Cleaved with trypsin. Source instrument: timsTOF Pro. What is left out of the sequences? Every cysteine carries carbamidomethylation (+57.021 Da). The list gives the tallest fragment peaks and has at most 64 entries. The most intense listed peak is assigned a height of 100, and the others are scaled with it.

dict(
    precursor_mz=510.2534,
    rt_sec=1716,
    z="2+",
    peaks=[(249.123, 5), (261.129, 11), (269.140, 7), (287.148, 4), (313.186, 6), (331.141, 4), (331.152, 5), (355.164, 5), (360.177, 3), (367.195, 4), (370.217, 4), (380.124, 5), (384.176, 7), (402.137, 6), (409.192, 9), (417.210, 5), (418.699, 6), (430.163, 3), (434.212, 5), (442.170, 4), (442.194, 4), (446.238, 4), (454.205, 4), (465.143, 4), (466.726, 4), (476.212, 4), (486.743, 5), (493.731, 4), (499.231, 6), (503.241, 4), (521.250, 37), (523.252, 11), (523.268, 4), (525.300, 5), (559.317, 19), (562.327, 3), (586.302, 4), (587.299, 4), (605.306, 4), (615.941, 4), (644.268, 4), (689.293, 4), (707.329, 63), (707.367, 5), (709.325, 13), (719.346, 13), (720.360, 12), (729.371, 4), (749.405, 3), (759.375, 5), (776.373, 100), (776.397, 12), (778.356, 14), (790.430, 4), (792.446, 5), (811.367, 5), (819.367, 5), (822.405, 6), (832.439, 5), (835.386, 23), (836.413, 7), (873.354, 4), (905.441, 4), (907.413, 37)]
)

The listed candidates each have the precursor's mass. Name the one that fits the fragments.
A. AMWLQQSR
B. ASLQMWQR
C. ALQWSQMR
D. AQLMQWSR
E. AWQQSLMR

ALQWSQMR, labeled C. In terms of matched b and y ions, the counts are 0 for A, 0 for B, 7 for C, 2 for D and 0 for E.

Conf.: highly likely
Annotation: 261.129 (y4 2+) | 313.186 (b3) | 409.192 (y6-H2O 2+) | 434.212 (y3) | 503.241 (y4-H2O) | 521.250 (y4) | 586.302 (b5) | 707.329 (y5) | 835.386 (y6)